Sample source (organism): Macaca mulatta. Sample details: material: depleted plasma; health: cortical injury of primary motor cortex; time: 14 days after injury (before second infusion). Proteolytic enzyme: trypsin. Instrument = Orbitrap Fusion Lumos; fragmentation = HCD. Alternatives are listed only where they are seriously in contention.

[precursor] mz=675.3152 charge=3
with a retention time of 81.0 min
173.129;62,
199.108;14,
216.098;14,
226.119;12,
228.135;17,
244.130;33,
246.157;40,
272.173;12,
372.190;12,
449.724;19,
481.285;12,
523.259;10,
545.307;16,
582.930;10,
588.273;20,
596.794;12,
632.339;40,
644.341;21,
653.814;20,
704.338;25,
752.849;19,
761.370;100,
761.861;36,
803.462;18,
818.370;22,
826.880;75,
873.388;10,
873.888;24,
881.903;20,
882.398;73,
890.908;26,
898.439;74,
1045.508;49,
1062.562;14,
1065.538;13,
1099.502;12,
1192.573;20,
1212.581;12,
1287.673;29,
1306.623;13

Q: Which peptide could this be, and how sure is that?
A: SGVQMNTNFFHESGLEAR
ID confidence: 0.99

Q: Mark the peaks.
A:
* 246.157 = y2
* 545.307 = y5
* 632.339 = y6
* 898.439 = y8
* 449.724 = y8++
* 1045.508 = y9
* 523.259 = y9++
* 1192.573 = y10
* 596.794 = y10++
* 1306.623 = y11
* 653.814 = y11++
* 704.338 = y12++
* 826.880 = y14++
* 890.908 = y15++
* 244.130 = b3
* 372.190 = b4
* 752.849 = y13-NH3++
* 818.370 = y14-NH3++
* 881.903 = y15-H2O++
* 882.398 = y15-NH3++
* 226.119 = b3-H2O
* 216.098 = internal NT
* 228.135 = internal VQ